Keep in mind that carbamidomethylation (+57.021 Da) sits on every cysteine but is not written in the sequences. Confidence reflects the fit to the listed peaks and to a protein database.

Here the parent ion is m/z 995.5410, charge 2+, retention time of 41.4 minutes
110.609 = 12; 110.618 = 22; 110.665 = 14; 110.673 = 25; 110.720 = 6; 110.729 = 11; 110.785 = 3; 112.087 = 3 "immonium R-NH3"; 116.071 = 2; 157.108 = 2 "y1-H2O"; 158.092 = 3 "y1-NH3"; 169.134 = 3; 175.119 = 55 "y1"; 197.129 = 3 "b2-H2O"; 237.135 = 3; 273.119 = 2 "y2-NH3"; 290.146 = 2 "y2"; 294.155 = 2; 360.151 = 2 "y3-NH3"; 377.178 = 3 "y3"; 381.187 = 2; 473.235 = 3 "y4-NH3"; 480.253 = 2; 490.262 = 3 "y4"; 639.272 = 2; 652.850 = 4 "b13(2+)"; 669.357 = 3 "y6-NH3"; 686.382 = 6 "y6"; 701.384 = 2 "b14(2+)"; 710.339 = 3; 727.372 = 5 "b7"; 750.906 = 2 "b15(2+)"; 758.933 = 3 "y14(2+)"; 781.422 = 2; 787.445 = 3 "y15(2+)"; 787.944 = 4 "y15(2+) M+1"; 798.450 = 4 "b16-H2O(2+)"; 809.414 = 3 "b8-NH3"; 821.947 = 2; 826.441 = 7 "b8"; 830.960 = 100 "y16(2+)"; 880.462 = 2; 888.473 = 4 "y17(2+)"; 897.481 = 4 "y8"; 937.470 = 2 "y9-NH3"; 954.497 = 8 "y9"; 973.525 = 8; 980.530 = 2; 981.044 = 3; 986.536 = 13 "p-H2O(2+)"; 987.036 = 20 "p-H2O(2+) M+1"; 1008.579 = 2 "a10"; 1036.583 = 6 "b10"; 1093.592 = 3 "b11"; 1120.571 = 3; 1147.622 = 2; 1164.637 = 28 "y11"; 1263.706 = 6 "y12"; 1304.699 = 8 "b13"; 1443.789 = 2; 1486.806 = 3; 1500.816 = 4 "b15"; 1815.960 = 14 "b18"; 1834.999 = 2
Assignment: ITDSGPRVPIGPNPVLSDR
P(correct): 99%
Mods: none
Precursor error: +1.6 ppm
Intensity explained: 71%
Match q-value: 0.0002
Order not fixed by the main ion series: I1-T2, P6-R7, P9-I10, P12-N13

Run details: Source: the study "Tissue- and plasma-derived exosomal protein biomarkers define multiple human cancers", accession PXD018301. The study's record names Homo sapiens and Mus musculus. The study profiles the proteome of exosomes and exomeres from cancer cell lines, tissue explants, plasma and other bodily fluids to find pan-exosome markers and cancer-specific exosomal protein biomarkers. Sample conditions: strain: AsPC-1 (pancreatic cancer cell line); material: exosomes from cell culture supernatant; extract: sequential ultracentrifugation, tryptic digest. Proteolysis: trypsin. MS/MS fragmentation: HCD.